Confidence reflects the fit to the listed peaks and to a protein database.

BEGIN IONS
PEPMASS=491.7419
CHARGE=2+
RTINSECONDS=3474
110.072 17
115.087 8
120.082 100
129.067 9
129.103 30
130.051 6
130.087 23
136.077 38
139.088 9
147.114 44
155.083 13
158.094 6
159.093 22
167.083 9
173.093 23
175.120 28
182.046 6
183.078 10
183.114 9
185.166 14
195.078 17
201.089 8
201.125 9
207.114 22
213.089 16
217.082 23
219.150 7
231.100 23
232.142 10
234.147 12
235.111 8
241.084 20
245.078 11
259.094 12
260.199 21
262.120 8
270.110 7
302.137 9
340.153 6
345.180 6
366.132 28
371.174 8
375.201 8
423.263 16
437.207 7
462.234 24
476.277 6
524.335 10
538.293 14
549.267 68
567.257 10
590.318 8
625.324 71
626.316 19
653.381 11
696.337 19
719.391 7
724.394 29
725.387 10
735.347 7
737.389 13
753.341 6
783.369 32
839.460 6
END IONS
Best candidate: EEVSDYLK
Chance of being right: 0.99
Alternatives: none in contention
Mods: none
Formula: C43H67N9O17
Explained intensity: 34%
Backbone bonds with an ion: 6 of 7
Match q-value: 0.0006
Observed mass: 981.469 Da
Assignments: 129.103 = y1-H2O, 130.087 = y1-NH3, 136.077 = imm(Y), 147.114 = y1, 231.100 = a2, 241.084 = b2-H2O, 259.094 = b2, 260.199 = y2, 302.137 = int VSD, 340.153 = b3-H2O, 366.132 = int SDY, 423.263 = y3, 538.293 = y4, 625.324 = y5, 724.394 = y6

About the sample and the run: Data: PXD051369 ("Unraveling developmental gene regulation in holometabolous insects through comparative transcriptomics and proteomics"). Organism of origin: Bombyx mori. Conditions of this sample: material: whole animal; time: egg, freshly laid (white); stage: egg. Proteins were digested with trypsin. Fragment spectra were generated by HCD and measured on Orbitrap Exploris 480.